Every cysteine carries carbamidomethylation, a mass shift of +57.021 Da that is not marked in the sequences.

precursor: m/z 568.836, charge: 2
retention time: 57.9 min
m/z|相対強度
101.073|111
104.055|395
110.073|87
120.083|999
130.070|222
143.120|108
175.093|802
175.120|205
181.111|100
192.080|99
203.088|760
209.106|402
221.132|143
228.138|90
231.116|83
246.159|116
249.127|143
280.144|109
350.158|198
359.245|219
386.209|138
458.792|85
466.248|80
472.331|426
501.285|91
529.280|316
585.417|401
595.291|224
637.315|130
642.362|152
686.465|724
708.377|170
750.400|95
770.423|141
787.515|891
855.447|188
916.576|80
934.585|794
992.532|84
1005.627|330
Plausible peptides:
1) MAFTTLILAR (confidence 99%)
Molecular formula: C52H89N13O13S
Monoisotopic mass: 1135.6424 Da
Backbone bonds with an ion: 9 of 9
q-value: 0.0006
Specificity: one end was not made by the enzyme
Order taken from the database: none
Annotation: immonium F = 120.083; y7 = 787.515; a2 = 175.093; y8 = 934.585; b2 = 203.088; y6 = 686.465; y4 = 472.331; y5 = 585.417; immonium M = 104.055; y9 = 1005.627; y3 = 359.245; y1 = 175.120; b3 = 350.158; internal FT-CO = 221.132; internal FT = 249.127; y2 = 246.159; y8-H2O++ = 458.792; internal FT-H2O = 231.116; y8-H2O = 916.576

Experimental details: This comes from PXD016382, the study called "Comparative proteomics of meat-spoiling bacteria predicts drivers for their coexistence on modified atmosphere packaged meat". The sample: material: bacterial cells; medium: meat simulation medium; time: exponential growth phase. The peptides come from proteins digested with trypsin. Data were collected with HCD fragmentation on Q Exactive HF-X.